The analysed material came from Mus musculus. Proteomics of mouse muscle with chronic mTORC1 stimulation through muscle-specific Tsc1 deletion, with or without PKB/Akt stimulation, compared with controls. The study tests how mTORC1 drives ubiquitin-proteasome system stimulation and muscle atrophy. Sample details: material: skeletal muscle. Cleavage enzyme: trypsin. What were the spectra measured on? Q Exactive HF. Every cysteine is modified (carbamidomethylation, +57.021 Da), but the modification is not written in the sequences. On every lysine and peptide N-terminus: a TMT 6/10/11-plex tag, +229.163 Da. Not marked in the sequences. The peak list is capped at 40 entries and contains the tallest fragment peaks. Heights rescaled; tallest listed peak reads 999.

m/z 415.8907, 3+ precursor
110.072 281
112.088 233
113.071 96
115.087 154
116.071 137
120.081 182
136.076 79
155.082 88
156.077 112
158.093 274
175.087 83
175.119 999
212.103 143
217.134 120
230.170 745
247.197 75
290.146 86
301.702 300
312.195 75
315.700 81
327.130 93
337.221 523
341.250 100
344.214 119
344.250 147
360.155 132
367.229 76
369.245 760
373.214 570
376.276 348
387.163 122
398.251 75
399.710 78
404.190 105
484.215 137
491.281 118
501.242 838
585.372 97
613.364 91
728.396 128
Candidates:
1. RPFDPNDR | high
Mods: only the fixed ones
Share of listed intensity explained: 55%
Backbone bonds with an ion: 5 of 7
From protein: Serine/arginine-rich splicing factor 7 (Srsf7, Q8BL97)
Protein's organism: Mus musculus
Labelled peaks:
110.072 281 ?
112.088 233 Imm-R-NH3
113.071 96 ?
115.087 154 ?
116.071 137 ?
120.081 182 Imm-F
136.076 79 ?
155.082 88 ?
156.077 112 ?
158.093 274 y1-NH3
175.087 83 ?
175.119 999 y1
212.103 143 internal PN
217.134 120 ?
230.170 745 cleaved tag
247.197 75 ?
290.146 86 y2
301.702 300 ?
312.195 75 ?
315.700 81 b3^2+
327.130 93 internal DPN
337.221 523 ?
341.250 100 ?
344.214 119 ?
344.250 147 ?
360.155 132 internal PFD
367.229 76 ?
369.245 760 ?
373.214 570 b4^2+
376.276 348 ?
387.163 122 y3-NH3
398.251 75 ?
399.710 78 ?
404.190 105 y3
484.215 137 y4-NH3
491.281 118 ?
501.242 838 y4
585.372 97 ?
613.364 91 b3-NH3
728.396 128 b4-NH3